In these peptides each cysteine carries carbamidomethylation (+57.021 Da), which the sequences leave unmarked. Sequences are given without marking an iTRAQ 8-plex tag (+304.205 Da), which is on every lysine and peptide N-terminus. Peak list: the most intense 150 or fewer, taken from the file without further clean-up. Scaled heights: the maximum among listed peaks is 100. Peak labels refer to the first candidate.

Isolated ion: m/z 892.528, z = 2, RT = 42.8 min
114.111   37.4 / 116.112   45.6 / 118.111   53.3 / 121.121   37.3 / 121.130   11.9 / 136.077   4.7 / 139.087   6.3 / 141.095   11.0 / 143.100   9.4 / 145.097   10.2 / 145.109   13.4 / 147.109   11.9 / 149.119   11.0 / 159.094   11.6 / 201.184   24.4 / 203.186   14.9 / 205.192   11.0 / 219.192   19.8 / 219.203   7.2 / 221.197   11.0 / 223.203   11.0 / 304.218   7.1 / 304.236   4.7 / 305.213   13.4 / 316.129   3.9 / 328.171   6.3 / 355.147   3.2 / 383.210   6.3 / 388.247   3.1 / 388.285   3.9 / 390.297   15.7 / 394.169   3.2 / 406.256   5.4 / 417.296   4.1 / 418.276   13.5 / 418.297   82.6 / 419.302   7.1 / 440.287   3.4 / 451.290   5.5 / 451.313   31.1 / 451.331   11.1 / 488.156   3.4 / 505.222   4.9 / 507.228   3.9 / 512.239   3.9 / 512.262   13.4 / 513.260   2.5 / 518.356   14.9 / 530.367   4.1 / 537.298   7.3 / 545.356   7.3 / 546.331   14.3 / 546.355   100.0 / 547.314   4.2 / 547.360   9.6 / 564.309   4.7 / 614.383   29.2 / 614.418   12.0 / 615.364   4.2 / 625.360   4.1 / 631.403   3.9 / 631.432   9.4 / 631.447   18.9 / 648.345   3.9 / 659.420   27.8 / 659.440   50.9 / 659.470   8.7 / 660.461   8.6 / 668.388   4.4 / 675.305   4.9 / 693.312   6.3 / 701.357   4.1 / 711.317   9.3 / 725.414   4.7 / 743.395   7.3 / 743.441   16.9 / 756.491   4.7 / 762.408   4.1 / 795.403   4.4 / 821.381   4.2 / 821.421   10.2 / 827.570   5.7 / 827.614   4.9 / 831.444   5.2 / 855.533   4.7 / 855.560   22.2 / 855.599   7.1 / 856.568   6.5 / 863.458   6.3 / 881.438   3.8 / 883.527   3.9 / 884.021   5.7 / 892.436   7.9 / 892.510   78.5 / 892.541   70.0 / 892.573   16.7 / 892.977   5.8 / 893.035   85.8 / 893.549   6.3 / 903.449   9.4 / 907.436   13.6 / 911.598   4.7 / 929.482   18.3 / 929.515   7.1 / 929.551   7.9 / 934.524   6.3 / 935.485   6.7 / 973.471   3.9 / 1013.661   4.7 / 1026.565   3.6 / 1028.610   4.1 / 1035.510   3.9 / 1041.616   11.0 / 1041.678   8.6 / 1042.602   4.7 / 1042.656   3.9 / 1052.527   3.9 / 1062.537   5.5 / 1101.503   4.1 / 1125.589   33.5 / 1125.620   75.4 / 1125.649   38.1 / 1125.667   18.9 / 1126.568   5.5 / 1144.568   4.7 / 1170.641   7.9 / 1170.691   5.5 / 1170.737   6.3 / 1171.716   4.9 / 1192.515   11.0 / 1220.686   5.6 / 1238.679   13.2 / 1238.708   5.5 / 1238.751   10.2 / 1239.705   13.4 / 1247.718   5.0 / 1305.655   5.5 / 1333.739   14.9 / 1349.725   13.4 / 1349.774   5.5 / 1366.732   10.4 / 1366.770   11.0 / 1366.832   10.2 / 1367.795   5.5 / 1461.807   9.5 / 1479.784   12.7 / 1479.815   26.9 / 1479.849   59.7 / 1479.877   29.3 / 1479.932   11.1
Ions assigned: tag reporter = 114.111, tag reporter = 116.112, tag reporter = 118.111, tag reporter = 121.121, Imm-Y = 136.077, Imm-W = 159.094, whole tag = 305.213, internal PVW = 383.210, a_1 = 390.297, b_1 = 418.297, b_1 M+1 = 419.302, y_1 = 451.313, a_2 = 518.356, b_2 = 546.355, b_2 M+1 = 547.360, y_2 = 614.383, a_3 = 631.447, b_3 = 659.440, y_3-H2O = 725.414, b_4 = 756.491, a_5 = 827.570, b_5 = 855.560, b_5 M+1 = 856.568, parent-H2O++ = 883.527, parent-NH3++ = 884.021, y_6 = 1125.620, b_7 = 1170.691, y_7-H2O = 1220.686, y_7 = 1238.708, b_8 = 1333.739, y_8 = 1366.770
Best candidate: LQLPVWEYK [secure, 98%]
Mods: only the fixed ones; Chemical formula: C72[13C]14H134N18[15N]2O20; Bond coverage: 7 of 8; Source protein: RNA helicase (DHX15, A0ABI7YXM1); Position in protein: 227-235; Organism: Felis catus; Observed mass: 1783.041 Da

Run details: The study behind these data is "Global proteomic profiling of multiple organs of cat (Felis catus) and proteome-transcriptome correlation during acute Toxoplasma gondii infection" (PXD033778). Sample from Felis catus. Experimental condition: time: 7 days post-infection. The peptides result from digestion with trypsin. Measurements were performed with TripleTOF 5600 as the instrument.